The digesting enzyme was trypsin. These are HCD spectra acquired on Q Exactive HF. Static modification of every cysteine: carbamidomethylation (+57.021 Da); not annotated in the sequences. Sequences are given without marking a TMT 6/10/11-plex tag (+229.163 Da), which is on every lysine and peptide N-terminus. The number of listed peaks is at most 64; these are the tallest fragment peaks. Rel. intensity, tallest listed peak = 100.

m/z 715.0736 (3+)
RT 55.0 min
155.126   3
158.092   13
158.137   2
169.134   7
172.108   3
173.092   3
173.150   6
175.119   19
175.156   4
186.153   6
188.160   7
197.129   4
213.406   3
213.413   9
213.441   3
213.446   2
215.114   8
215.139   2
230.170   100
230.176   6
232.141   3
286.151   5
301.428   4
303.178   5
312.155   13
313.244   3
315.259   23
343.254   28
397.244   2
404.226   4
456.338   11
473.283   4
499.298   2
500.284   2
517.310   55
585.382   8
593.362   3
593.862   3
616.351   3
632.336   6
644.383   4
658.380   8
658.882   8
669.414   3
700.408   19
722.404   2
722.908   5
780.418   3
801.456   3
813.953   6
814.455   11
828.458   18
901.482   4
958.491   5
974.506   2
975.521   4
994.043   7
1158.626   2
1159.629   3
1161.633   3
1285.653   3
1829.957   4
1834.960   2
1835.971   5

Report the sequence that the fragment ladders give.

Taking the precursor at m/z 715.0736 with its charge of 3+, we get a neutral mass of 2142.199 Da.

With water plus a proton (19.018) as the starting point, the y ladder from the C-terminus reads:
y1 175.119: +156.101 = R
y2 232.141: +57.022 = G
y3 303.178: +71.037 = A
y4 404.226: +101.048 = T
y5 517.310: +113.084 = L/I
y6 632.336: +115.026 = D
y8 828.458: +196.122 = perhaps P + V (order unknown)
Delta (MH+ - last y): 1314.75 = a stretch of undetermined residues

b ions read from the N-terminal end; the starting point is a proton (1.007):
b1 343.254: +342.247 = L/I with the terminal +229.16
b2 456.338: +113.084 = L/I
b3 585.382: +129.044 = E
b4 700.408: +115.026 = D
b6 958.491: +258.083 = perhaps E + E

Joining the ladders at b 958.491 and y 828.458: 357.26 = K(+229.16)

Combined: LLED(258.083 Da)K(196.122 Da)DLTAGR. These steps give only the mass of each gap. Mass does not tell L from I, so L stands for either.

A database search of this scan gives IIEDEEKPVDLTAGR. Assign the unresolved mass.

258.083 = EE (calculated 258.085)
196.122 = PV (calculated 196.121)
Its calculated mass is 2142.194 Da, and the precursor gives 2142.199.

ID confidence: 99%
Labelled peaks: 230.170 -> cleaved tag; 517.310 -> y(5); 343.254 -> b(1); 315.259 -> a(1); 175.119 -> y(1); 700.408 -> b(4); 828.458 -> y(8); 312.155 -> internal-PVD; 158.092 -> y(1)-NH3; 814.455 -> b(10)^2 13C; 456.338 -> b(2); 658.882 -> b(7)^2 13C; 585.382 -> b(3); 658.380 -> b(7)^2; 215.114 -> y(2)-NH3; 169.134 -> internal-PV-CO; 632.336 -> y(6); 813.953 -> b(10)^2; 958.491 -> b(6); 286.151 -> y(3)-NH3; 303.178 -> y(3); 197.129 -> internal-PV; 404.226 -> y(4); 232.141 -> y(2); 669.414 -> internal-KPVD; 593.862 -> y(9)^2 13C; 616.351 -> internal-EEK; 173.092 -> internal-TA; 593.362 -> y(9)^2; 722.404 -> y(11)^2; 499.298 -> y(5)-H2O; 215.139 -> internal-LT; 500.284 -> y(5)-NH3